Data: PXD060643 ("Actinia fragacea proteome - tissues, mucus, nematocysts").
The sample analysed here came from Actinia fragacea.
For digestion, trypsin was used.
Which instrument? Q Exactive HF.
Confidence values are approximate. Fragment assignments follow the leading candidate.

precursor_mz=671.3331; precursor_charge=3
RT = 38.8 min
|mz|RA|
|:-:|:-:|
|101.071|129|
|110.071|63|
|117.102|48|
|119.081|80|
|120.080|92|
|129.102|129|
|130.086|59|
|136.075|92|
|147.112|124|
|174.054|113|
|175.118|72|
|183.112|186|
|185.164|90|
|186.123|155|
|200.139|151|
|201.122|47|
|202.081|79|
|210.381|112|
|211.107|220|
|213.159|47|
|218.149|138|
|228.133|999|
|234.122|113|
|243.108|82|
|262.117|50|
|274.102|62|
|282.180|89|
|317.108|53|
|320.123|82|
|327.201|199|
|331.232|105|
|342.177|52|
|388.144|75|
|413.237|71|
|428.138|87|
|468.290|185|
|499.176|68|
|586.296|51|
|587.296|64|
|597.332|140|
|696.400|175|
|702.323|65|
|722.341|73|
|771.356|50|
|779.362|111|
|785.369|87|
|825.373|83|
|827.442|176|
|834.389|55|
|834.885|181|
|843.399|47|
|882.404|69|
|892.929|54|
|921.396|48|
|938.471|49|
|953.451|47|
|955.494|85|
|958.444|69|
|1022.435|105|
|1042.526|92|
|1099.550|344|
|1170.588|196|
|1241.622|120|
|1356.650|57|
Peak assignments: 147.112 (y1 +K), 218.149 (y2 +A), 331.232 (y3 +L), 468.290 (y4 +H), 597.332 (y5 +E), 696.400 (y6 +V), 827.442 (y7 +M), 955.494 (y8 +Q), 1042.526 (y9 +S), 1099.550 (y10 +G), 1170.588 (y11 +A), 1241.622 (y12 +A), 1356.650 (y13 +D), 722.341 (y14(2+) +S), 779.362 (y15(2+) +N), 843.399 (y16(2+) +Q), 892.929 (y17(2+) +V), 228.133 (b2 +IN), 327.201 (b3 +V), 771.356 (b7), 129.102 (y1-18), 130.086 (y1-17), 201.122 (y2-17), 938.471 (y8-17), 834.389 (y16-18(2+)), 834.885 (y16-17(2+)), 211.107 (b2-17), 825.373 (b8-17), 200.139 (a2), 202.081 (internal NS), 243.108 (internal QN), 274.102 (internal SDA), 317.108 (internal NSD), 342.177 (internal NVQ), 388.144 (internal NSDA), 101.071 (immonium Q), 110.071 (immonium H)
Best candidate: INVQNSDAAGSQMVEHLAK
How sure: 0.99
PTMs: none
Calculated mass: 2010.9793 Da
Mass error: -0.9 ppm
Share of listed intensity explained: 69%
Cleavages seen: 17 of 18
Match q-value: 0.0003
Protein: Uncharacterized protein LOC116308077 (LOC116308077, A0A6P8J941)
Residues: 951-969
Measured neutral mass: 2010.977 Da
Order taken from the database: I1-N2